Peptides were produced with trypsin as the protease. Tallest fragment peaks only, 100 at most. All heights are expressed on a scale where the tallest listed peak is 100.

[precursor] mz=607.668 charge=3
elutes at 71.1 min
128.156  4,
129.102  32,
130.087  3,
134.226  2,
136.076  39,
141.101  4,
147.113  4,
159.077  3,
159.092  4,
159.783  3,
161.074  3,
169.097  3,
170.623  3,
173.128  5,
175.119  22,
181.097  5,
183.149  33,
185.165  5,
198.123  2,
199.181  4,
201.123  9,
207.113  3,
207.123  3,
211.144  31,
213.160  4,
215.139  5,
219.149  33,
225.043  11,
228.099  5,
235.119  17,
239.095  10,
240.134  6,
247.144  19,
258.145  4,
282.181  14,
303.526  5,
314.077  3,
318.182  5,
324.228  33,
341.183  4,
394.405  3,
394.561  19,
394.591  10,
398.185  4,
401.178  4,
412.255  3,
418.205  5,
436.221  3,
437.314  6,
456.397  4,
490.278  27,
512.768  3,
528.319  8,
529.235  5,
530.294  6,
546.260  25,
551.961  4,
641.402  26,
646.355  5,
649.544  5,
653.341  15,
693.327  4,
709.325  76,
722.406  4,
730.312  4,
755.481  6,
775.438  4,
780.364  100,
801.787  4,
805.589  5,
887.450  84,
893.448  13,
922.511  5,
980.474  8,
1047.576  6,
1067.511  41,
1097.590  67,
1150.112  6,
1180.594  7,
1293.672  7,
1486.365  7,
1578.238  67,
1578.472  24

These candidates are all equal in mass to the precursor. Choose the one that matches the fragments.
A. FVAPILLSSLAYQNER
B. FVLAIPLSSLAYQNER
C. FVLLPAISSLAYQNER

FVAPILLSSLAYQNER, candidate A.

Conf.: 99%
Labelled peaks: y(1) at 175.12, y(3) at 418.21, y(4) at 546.26, y(5) at 709.33, y(6) at 780.36, y(7) at 893.45, y(8) at 980.47, y(9) at 1067.51, y(10) at 1180.59, y(11) at 1293.67, b(2) at 247.14, b(3) at 318.18, b(5) at 528.32, b(6) at 641.40, y(3)-NH3 at 401.18, y(4)-NH3 at 529.24, a(2) at 219.15, API internal at 282.18, PIL internal at 324.23, PILL internal at 437.31, Y immonium at 136.08